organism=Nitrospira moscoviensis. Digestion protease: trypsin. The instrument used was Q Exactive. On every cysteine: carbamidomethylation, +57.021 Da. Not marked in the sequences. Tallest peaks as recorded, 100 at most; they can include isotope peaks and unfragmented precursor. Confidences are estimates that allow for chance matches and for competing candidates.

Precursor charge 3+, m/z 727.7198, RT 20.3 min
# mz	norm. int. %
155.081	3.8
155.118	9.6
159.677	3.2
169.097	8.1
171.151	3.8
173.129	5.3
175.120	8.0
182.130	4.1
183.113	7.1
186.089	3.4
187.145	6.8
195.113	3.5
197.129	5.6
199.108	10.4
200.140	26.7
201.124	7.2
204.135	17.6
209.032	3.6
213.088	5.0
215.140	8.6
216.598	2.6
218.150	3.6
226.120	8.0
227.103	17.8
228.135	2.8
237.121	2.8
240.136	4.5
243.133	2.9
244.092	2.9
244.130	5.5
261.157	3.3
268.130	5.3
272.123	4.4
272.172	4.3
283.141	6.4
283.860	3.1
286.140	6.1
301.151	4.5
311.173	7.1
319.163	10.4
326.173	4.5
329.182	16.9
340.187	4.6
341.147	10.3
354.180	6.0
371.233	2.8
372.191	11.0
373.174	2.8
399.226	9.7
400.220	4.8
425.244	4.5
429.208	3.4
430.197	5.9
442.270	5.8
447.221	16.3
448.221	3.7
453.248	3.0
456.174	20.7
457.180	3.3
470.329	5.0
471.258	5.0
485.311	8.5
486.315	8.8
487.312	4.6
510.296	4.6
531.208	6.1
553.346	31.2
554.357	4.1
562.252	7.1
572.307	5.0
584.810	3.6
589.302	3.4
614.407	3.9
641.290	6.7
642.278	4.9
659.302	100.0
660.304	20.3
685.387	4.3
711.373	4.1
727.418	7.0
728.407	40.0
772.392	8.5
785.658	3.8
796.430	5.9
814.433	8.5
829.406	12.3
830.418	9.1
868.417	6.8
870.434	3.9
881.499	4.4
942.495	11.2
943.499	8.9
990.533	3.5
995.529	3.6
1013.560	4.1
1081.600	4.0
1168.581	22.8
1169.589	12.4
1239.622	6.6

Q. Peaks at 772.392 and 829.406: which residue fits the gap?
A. The peaks are 57.014 apart, matching glycine (G) with residue mass 57.021.

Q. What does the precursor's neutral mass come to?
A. That works out to 2180.138 Da: (m/z − 1.00728) × 3.

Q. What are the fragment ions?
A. 204.135 y2+ +GK; 319.163 y3+ +D; 447.221 y4+ +Q; 562.252 y5+ +D; 659.302 y6+ +P; 772.392 y7+ +I; 829.406 y8+ +G; 942.495 y9+ +L; 1168.581 y11+ +PE; 1239.622 y12+ +A; 870.434 y17++; 200.140 b2+ +AK; 329.182 b3+ +E; 442.270 b4+ +L; 814.433 b8+; 1013.560 b10+ +KA; 301.151 y3-H2O+; 429.208 y4-H2O+; 430.197 y4-NH3+; 641.290 y6-H2O+; 642.278 y6-NH3+; 182.130 b2-H2O+; 183.113 b2-NH3+; 311.173 b3-H2O+; 425.244 b4-NH3+; 796.430 b8-H2O+; 169.097 internal AP; 173.129 internal TV-CO; 187.145 internal LT-CO; 197.129 internal LT-H2O; 199.108 internal PE-CO; 201.124 internal TV; 213.088 internal PD; 215.140 internal LT; 227.103 internal PE; 243.133 internal EL; 244.092 internal DQ; 244.130 internal DK; 272.123 internal VGD; 326.173 internal IPD; 340.187 internal PEL; 341.147 internal PDQ; 372.191 internal GDKA; 373.174 internal TVGD; 400.220 internal VGDK; 456.174 internal PDQD; 510.296 internal PELGI; 448.221 y4+ isotope; 457.180 internal PDQD isotope; 660.304 y6+ isotope; 943.499 y9+ isotope; 1169.589 y11+ isotope

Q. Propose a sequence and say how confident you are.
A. AKELTVGDKAPELGIPDQDGK 0.99

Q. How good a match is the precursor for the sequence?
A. The error is +2.3 ppm, given a calculated m/z of 727.7181.